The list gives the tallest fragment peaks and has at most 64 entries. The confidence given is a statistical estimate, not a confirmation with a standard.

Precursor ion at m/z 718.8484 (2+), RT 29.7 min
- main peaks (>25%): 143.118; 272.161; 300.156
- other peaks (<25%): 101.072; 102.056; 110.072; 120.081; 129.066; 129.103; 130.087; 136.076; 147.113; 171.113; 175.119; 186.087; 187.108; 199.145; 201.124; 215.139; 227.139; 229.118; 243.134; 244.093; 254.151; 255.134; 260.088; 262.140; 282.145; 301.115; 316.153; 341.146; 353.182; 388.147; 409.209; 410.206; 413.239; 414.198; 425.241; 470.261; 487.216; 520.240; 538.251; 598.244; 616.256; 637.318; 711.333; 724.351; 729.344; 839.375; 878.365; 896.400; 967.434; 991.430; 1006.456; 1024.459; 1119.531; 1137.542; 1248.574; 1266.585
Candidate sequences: {"(cam)-LELGAGDSVEFDK": 0.80}
Observed mass: 1435.682 Da
Assignments: 147.113 y1+; 262.140 y2+; 409.209 y3+; 538.251 y4+; 637.318 y5+; 724.351 y6+; 839.375 y7+; 896.400 y8+; 967.434 y9+; 1024.459 y10+; 1137.542 y11+; 1266.585 y12+; 171.113 b1+; 300.156 b2+; 413.239 b3+; 470.261 b4+; 129.103 y1-H2O+; 130.087 y1-NH3+; 520.240 y4-H2O+; 1006.456 y10-H2O+; 1119.531 y11-H2O+; 1248.574 y12-H2O+; 282.145 b2-H2O+; 143.118 a1+; 272.161 a2+; 101.072 internal GA-CO; 129.066 internal GA; 186.087 internal GAG; 187.108 internal SV; 201.124 internal VE-CO; 215.139 internal EL-CO; 229.118 internal VE; 243.134 internal EL; 244.093 internal AGD; 260.088 internal GDS; 301.115 internal GAGD; 316.153 internal SVE; 102.056 E immonium; 120.081 F immonium

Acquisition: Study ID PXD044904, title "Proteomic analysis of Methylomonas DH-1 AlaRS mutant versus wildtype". The sample was taken from Methylomonas sp. Sample details: strain: DH-1; material: cells; medium: nitrate mineral salts medium with 20% methane. Proteolysis: trypsin. Fragmentation: HCD; instrument: Q Exactive Plus.